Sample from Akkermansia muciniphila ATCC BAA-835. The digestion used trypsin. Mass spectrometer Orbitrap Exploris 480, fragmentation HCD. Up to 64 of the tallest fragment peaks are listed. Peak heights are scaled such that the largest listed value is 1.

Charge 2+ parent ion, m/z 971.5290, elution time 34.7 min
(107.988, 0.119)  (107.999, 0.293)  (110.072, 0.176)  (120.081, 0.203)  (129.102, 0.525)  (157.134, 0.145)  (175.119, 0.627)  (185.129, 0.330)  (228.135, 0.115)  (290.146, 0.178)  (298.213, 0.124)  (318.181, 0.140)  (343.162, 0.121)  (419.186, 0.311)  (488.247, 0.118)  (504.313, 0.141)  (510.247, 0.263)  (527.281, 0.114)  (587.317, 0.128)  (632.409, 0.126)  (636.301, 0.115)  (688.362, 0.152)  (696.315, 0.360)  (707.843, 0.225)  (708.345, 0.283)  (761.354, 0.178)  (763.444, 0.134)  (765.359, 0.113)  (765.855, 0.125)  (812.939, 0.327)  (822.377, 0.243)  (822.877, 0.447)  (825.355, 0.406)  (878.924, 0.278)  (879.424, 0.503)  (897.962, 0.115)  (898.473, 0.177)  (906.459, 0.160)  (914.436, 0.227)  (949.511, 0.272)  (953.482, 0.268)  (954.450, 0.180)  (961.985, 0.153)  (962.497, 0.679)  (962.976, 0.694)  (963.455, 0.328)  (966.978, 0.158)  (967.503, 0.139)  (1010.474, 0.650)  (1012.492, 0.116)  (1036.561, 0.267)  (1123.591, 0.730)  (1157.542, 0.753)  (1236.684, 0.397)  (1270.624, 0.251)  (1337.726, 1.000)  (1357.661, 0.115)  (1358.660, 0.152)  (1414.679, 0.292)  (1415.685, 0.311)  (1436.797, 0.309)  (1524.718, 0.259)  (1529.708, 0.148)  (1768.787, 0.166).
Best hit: FGISTVTISSWMKASKAK
Assignment confidence: 0.99
Modified residues: none; Molecular formula: C88H144N22O25S; Matched intensity: 28%; Cleavages seen: 10 of 17; Protein: Transposase IS3/IS911 family protein (Amuc_0127, B2ULS7); Organism: Akkermansia muciniphila; Neutral mass: 1941.043 Da; Order not fixed by the main ion series: F1-I3, S4-T5, S10-W11, A14-A17
Ions assigned:
504.313	y5
632.409	y6
763.444	y7
1036.561	y9
1123.591	y10
1236.684	y11
1337.726	y12
1436.797	y13
812.939	y15++
318.181	b3
898.473	b17++
129.102	y1-H2O
488.247	b5-H2O
587.317	b6-H2O
688.362	b7-H2O
120.081	imm. F
Further peaks fit a co-eluting peptide: LALNDGSIFGKEGEGFMR (2+), giving y1 175.119, b2 185.129, b3 298.213, y4 510.247, b5 527.281, y6 696.315, y7 825.355, y9 1010.474, y10 1157.542, y11 1270.624, y12 1357.661, y13 1414.679, y14 1529.708